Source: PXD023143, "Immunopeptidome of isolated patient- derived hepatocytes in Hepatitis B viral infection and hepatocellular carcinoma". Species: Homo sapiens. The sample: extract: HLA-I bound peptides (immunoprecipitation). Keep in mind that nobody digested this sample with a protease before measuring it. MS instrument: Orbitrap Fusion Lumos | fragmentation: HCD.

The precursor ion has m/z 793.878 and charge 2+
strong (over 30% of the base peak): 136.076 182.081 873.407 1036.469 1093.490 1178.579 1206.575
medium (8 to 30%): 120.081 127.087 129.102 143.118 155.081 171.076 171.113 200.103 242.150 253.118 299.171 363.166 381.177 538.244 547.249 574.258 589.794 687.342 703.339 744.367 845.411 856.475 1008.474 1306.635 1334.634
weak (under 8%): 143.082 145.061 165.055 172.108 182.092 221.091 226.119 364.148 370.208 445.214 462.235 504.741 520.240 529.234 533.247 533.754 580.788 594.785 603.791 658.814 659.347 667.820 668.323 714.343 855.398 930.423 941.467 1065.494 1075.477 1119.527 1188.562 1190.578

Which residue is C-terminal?
Tyrosine, written Y.

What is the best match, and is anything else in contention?
SGSGRELGEYGLQAY
Certainty: 0.99

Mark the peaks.
y1+ +Y at 182.081 | y2+ +A at 253.118 | y3+ +Q at 381.177 | y6+ +YGL at 714.343 | b2+ +SG at 145.061 | b5+ +SGR at 445.214 | b6+ +E at 574.258 | b7+ +L at 687.342 | b8+ +G at 744.367 | b9+ +E at 873.407 | b10+ +Y at 1036.469 | b11+ +G at 1093.490 | b11++ at 547.249 | b12+ +L at 1206.575 | b12++ at 603.791 | b13+ +Q at 1334.634 | b13++ at 667.820 | b14++ +A at 703.339 | y3-H2O+ at 363.166 | y3-NH3+ at 364.148 | b9-H2O+ at 855.398 | b11-H2O+ at 1075.477 | b11-H2O++ at 538.244 | b12-H2O+ at 1188.562 | b12-H2O++ at 594.785 | b13-H2O++ at 658.814 | a7+ at 659.347 | a9+ at 845.411 | a10+ at 1008.474 | a11+ at 1065.494 | a12+ at 1178.579 | a13+ at 1306.635 | internal-LG-CO at 143.118 | internal-LG at 171.113 | internal-QA-CO at 172.108 | internal-QA at 200.103 | internal-YG at 221.091 | internal-LQ at 242.150 | internal-GLQ at 299.171 | internal-GLQA at 370.208 | internal-YGLQ at 462.235 | imm(Y) at 136.076 | b13++ isotope at 668.323

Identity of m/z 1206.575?
That peak, m/z 1206.575, is b12+: the first 12 residues (SGSGRELGEYGL), charge 1+.

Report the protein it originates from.
Aldehyde dehydrogenase, mitochondrial (ALDH2, P05091), residues 488 to 502.

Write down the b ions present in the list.
b2, b5, b6, b7, b8, b9, b10, b11, b12, b13 and b14.